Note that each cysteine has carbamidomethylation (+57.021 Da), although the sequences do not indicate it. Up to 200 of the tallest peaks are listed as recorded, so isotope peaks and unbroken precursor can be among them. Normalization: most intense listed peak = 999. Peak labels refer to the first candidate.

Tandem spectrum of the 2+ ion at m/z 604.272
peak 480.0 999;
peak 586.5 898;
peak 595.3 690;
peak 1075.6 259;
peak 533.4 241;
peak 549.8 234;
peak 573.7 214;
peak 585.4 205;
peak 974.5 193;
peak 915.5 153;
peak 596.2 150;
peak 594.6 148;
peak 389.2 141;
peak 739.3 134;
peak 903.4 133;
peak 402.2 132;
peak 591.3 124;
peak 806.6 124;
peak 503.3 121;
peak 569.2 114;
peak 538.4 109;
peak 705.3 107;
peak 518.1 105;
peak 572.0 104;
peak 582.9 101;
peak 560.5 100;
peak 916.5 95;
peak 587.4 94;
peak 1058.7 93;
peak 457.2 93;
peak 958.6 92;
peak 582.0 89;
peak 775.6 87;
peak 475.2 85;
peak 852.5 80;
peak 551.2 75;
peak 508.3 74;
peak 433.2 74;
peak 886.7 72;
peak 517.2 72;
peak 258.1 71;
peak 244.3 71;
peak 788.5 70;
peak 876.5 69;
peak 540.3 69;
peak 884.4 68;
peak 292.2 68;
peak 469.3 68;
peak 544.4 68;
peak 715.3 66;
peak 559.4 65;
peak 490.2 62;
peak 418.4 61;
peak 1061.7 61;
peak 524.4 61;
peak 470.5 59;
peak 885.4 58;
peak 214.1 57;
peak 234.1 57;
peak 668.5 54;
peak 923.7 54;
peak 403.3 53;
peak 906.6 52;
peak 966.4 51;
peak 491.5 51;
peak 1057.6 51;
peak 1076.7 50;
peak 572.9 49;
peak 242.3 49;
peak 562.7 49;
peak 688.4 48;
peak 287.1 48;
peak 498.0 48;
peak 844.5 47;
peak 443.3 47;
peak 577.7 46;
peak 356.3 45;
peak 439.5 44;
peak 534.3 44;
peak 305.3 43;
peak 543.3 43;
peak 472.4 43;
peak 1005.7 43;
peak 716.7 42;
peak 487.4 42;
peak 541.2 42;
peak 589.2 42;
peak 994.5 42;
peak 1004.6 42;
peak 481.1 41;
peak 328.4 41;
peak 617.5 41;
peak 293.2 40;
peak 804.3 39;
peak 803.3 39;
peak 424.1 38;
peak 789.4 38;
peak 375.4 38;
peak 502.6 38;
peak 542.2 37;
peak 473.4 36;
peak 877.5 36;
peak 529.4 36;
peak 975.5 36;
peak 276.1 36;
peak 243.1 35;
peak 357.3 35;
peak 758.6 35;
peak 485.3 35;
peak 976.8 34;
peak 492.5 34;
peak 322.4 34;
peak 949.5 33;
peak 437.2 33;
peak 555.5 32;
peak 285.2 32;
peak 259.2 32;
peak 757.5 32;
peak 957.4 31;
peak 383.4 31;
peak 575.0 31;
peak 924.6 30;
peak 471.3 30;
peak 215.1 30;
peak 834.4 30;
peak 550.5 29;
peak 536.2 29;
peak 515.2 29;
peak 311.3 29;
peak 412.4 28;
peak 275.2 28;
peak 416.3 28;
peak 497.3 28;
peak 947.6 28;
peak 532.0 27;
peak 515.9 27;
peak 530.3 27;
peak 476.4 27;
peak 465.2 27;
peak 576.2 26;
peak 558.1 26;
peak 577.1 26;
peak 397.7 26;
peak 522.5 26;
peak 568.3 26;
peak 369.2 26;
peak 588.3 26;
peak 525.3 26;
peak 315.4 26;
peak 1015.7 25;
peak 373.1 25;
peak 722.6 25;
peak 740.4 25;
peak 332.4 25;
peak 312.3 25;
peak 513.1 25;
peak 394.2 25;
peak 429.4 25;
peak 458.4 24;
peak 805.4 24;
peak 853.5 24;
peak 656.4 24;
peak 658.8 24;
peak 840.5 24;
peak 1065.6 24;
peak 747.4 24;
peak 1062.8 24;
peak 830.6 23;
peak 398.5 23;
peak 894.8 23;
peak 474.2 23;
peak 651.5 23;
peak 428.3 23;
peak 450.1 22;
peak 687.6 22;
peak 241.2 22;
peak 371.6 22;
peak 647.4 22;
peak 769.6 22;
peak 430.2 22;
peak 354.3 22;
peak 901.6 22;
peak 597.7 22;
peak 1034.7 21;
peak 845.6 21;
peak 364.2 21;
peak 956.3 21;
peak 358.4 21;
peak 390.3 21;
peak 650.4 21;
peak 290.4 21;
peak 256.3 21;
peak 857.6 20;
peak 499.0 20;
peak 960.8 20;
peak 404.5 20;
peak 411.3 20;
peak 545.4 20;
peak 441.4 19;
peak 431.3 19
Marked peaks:
ion	m/z
y3	305.3
b4	402.2
y4	433.2
a5	475.2
b5-H2O	485.3
b5	503.3
y6	591.3
precursor-H2O²⁺	595.3
y7	705.3
b9	903.4
b10-NH3	957.4
y9	966.4
b10	974.5
b10 iso1	975.5
b11	1075.6
b11 iso1	1076.7
Shortlist:
  AGLCTNGTQATN | 0.99
Chemical formula: C46H78N16O20S
Calculated mass: 1206.5299 Da
Share of listed intensity explained: 17%
Bonds covered: 8 of 11
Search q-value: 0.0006
Protein's organism: Myxococcus xanthus
Neutral mass: 1206.529 Da
Specificity: one end was not made by the enzyme
Order not fixed by the main ion series: A1-L3, G7-T8

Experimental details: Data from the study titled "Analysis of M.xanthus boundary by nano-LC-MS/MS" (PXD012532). Derived from Myxococcus xanthus DK 1622. Experimental condition: strain: DK1622; material: colony cells from interaction zone; medium: CTT agar (1.5%); pairing: wild type with wild type (non-boundary); genotype: wild type. Digestion of the proteins employed trypsin. The peptide ions were fragmented by CID; the mass spectrometer was LTQ Orbitrap Velos. The fragment scans are low resolution (about ±0.5 m/z).